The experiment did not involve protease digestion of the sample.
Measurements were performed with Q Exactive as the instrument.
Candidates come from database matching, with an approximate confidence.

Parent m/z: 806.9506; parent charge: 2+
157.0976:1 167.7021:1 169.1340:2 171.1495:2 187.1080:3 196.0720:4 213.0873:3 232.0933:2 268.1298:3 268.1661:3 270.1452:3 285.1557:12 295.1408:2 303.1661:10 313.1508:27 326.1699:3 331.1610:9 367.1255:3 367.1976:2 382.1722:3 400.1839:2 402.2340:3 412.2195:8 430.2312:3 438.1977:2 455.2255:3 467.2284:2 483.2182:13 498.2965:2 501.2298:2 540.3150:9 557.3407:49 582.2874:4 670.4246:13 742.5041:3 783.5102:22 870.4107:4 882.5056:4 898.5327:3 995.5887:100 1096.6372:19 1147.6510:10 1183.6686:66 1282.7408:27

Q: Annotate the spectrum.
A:
  187.1080 int SV
  213.0873 int PD
  232.0933 b3
  270.1452 int PAT
  303.1661 a4
  313.1508 b4-18
  326.1699 int PDI
  331.1610 b4
  402.2340 a5
  412.2195 b5-18
  430.2312 b5
  498.2965 y9^2
  540.3150 y5-17
  557.3407 y5
  670.4246 y6
  783.5102 y7
  898.5327 y8
  995.5887 y9
  1096.6372 y10
  1183.6686 y11
  1282.7408 y12

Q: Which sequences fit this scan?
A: GSSVVSTPDIIPATRL, probability 99%

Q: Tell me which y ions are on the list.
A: y5, y6, y7, y8, y9, y10, y11 and y12.

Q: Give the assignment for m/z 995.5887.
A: m/z 995.5887: y9, the last 9 residues (PDIIPATRL), charge 1+.

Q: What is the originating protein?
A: Plasmacytoid dendritic cell-specific receptor (Trem4, Q8BNV8, Mus musculus), residues 124 to 139.

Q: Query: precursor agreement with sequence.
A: The error is +2.1 ppm, given a calculated m/z of 806.9489.